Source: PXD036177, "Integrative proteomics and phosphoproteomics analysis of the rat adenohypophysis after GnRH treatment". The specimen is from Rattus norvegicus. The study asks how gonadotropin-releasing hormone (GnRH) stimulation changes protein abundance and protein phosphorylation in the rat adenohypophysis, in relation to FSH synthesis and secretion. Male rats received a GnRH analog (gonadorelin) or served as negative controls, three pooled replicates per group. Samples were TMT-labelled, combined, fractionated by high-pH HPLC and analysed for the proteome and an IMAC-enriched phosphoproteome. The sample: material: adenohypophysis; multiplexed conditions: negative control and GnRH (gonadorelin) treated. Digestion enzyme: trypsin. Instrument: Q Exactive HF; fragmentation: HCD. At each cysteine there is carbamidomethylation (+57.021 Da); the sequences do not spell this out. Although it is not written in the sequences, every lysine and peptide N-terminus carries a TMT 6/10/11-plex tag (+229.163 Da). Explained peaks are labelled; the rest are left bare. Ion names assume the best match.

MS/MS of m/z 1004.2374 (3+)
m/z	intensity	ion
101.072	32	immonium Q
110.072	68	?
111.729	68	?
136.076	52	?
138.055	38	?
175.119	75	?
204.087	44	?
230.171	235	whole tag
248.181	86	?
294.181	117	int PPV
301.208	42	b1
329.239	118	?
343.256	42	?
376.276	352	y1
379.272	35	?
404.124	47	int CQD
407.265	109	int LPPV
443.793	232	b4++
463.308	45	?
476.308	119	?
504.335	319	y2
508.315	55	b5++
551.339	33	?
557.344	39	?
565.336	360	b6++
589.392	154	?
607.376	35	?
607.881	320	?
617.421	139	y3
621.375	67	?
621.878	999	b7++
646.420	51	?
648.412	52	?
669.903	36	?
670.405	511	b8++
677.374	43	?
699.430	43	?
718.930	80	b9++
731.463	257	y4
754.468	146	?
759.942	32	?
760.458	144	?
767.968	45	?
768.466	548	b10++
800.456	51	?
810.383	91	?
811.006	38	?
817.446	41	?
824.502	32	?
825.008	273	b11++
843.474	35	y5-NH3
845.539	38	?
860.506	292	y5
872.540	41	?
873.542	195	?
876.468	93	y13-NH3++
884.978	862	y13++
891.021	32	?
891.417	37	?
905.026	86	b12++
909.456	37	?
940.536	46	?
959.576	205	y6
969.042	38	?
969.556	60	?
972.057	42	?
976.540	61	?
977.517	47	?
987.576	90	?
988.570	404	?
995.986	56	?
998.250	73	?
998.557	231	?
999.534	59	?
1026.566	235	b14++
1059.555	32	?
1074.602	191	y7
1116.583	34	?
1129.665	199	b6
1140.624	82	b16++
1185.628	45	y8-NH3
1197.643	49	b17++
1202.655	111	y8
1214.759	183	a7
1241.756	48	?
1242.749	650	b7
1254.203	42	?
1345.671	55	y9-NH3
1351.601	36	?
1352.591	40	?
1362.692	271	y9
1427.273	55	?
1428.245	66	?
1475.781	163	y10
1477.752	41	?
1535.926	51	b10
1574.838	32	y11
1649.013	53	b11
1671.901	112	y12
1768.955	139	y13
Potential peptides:
1) ALKDENLPPVICQDVENLQK	near certain
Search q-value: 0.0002
From protein: Nucleoporin p58/p45 (Nup58, P70581)
Organism: Rattus norvegicus
Residues whose order the peaks leave open: L2-D4